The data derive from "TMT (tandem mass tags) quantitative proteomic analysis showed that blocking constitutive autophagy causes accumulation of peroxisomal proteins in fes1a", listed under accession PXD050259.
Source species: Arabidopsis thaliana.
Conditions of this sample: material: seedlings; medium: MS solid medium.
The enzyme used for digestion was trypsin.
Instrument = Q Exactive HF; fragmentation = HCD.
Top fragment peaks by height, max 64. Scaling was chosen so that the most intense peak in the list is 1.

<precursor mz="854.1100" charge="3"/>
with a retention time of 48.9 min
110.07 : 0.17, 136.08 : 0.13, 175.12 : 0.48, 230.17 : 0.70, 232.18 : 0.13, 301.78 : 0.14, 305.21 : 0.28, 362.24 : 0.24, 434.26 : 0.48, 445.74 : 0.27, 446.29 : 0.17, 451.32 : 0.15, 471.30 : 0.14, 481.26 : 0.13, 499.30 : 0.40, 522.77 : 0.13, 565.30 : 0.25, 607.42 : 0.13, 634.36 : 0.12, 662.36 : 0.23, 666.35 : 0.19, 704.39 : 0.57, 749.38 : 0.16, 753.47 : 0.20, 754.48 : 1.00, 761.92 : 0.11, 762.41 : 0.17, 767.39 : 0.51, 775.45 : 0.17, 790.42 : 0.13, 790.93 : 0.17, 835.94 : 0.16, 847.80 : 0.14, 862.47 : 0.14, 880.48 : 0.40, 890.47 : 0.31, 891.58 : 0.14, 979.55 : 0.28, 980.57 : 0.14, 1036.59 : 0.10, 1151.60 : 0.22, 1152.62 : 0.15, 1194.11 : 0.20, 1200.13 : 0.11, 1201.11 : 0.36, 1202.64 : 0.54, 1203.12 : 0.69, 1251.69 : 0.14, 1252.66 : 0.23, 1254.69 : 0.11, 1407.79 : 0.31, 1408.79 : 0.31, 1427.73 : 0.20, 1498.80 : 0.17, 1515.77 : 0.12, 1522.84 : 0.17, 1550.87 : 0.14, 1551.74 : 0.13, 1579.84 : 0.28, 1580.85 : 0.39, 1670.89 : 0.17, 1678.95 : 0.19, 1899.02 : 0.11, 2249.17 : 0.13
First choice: (+304.21)-GHYLN(+0.98)ATAGTC(+57.02)EEMIK(+304.21)R
Confidence: 0.50
Close rivals: (+304.21)-GHYLN(+0.98)ATAGTC(+57.02)EEMLK(+304.21)R, probability 0.50
Neutral mass: 2559.308 Da
Labelled peaks (top candidate):
110.07	H immonium
136.08	Y immonium
175.12	y1
305.21	intact tag
362.24	b1
445.74	b5 2+
471.30	a2
481.26	b6 2+
499.30	b2
522.77	b7-H2O 2+
607.42	y2
634.36	a3
662.36	b3
775.45	b4
835.94	y12 2+
862.47	a5
890.47	b5
1427.73	y9